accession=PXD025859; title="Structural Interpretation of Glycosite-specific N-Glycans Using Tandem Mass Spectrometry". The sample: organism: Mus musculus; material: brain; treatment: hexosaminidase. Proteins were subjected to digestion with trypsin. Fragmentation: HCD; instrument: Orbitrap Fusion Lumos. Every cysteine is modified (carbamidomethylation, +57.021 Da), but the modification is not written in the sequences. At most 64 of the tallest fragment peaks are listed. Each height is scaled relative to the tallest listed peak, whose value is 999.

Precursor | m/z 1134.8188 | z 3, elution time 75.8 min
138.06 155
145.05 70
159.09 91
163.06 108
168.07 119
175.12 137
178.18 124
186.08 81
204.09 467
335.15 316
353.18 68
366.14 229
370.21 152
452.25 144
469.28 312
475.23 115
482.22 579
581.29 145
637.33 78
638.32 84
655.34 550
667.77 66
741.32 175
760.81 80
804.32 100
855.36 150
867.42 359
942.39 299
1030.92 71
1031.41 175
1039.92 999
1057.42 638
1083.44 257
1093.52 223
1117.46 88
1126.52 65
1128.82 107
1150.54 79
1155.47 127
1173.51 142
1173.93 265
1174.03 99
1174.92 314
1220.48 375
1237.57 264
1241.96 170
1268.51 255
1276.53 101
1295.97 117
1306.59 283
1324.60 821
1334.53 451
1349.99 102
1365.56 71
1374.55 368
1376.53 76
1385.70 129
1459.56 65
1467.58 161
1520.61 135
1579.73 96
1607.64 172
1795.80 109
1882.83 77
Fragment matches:
y1 175.12
y2 335.15
y3 482.22
y4 581.29
y5 741.32
y6 855.36
y7 942.39
y8 1057.42
y9 1220.48
y10 1334.53
y10++ 667.77
y11 1520.61
y11++ 760.81
y12 1607.64
y12++ 804.32
y17++ 1039.92
y18++ 1083.44
y20++ 1155.47
y22++ 1268.51
y24++ 1374.55
y26++ 1467.58
b4 370.21
b5 469.28
b7 655.34
b9 867.42
b11 1093.52
b12 1150.54
b13 1237.57
b14 1324.60
b17 1579.73
b19 1795.80
b20 1882.83
y17-H2O++ 1030.92
y17-NH3++ 1031.41
b4-NH3 353.18
b5-NH3 452.25
b7-H2O 637.33
b7-NH3 638.32
b14-H2O 1306.59
precursor-H2O+++ 1128.82
imm(W) 159.09
Assignment: QAGLVGEPDPEGSSPGTSESWNYDSNCVFCR, high
Molecular formula: C142H208N40O54S2; Theoretical neutral mass: 3401.4201 Da; Matched intensity: 76%; Bond coverage: 21 of 30; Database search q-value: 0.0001; Source protein: Adenosine 5'-monophosphoramidase HINT3 (Hint3, Q9CPS6); Species: Mus musculus; Residues whose order the peaks leave open: Q1-L4, G6-E7, P8-D9, P10-E11, P15-T17, S18-E19